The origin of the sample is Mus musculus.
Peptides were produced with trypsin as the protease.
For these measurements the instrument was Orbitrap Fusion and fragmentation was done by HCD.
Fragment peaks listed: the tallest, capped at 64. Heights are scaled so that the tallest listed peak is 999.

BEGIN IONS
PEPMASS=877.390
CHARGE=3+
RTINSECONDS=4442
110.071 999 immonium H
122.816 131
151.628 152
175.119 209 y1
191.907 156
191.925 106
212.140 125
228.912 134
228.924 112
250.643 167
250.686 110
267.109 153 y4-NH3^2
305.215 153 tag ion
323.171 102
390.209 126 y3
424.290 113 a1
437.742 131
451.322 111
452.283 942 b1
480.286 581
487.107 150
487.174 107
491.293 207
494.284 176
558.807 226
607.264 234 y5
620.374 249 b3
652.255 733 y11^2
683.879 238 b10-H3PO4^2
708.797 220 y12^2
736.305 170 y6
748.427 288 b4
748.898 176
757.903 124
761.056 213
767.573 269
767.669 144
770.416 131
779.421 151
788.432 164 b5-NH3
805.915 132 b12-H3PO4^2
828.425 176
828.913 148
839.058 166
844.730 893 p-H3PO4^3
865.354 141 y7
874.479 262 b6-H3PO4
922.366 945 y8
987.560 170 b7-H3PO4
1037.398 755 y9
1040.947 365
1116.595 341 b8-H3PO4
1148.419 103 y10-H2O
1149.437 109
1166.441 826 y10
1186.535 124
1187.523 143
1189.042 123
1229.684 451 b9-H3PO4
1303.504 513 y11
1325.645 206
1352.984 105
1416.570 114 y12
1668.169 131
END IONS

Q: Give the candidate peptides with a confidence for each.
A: [+304.2071]-FPAQGS[+79.9663]IEIHEDGEEGC[+57.0215]SQR [high, 99%]

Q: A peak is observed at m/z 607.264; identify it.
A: m/z 607.264 is due to y5, that is, the last 5 residues (GCSQR), charge 1+.

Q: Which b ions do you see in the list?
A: b1, b3 and b4.

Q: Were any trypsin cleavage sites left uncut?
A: No.

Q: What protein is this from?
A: Membrane-associated phosphatidylinositol transfer protein 3 (Pitpnm3, Q3UHE1), residues 104 to 123.